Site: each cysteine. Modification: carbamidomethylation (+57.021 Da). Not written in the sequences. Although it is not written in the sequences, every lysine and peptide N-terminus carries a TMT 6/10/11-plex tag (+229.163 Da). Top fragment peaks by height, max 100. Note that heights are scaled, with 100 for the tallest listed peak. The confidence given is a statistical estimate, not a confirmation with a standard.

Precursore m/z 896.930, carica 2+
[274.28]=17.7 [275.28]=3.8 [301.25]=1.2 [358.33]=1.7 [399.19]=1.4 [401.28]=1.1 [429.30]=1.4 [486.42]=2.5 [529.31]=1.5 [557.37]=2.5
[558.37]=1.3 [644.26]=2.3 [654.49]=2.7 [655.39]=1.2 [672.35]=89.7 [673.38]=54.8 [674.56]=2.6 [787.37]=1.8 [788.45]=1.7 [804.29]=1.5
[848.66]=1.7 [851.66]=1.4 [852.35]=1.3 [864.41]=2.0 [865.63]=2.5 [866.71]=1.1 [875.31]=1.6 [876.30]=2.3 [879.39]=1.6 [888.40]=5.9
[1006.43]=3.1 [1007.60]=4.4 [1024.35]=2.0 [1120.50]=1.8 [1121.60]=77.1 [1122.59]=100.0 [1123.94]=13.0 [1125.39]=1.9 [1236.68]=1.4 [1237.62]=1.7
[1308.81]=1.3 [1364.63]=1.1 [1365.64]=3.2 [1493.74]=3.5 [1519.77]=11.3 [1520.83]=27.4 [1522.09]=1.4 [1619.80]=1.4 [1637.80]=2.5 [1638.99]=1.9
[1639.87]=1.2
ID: AGAGASCAMDPSVDVR [very high]
Formula: C69[13C]4H122N21[15N]O26S2; Monoisotopic mass: 1791.8447 Da; Bonds covered: 5 of 15; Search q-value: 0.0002; Protein: Importin subunit beta-2 (PAPYR_4614, A0ABQ8UJC2); Protein positions: 223-238; Precursor neutral mass: 1791.845 Da; Residues whose order the peaks leave open: A1-G4, A5-S6, C7-M9, P11-D14, V15-R16
Ions assigned:
274.28	y2+
486.42	b4+
644.26	b6+
672.35	y6+
1006.43	b9+
1121.60	b10+
1519.77	b14+

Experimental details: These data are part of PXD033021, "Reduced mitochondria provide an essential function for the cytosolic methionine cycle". Sample from Paratrimastix pyriformis. Experimental condition: material: cells; tmt channels: differential centrifugation subcellular fractions (LOPIT). Digestion: trypsin. The spectra come from Orbitrap Fusion, and fragmentation was by CID. Fragment m/z values are accurate only to about 0.5.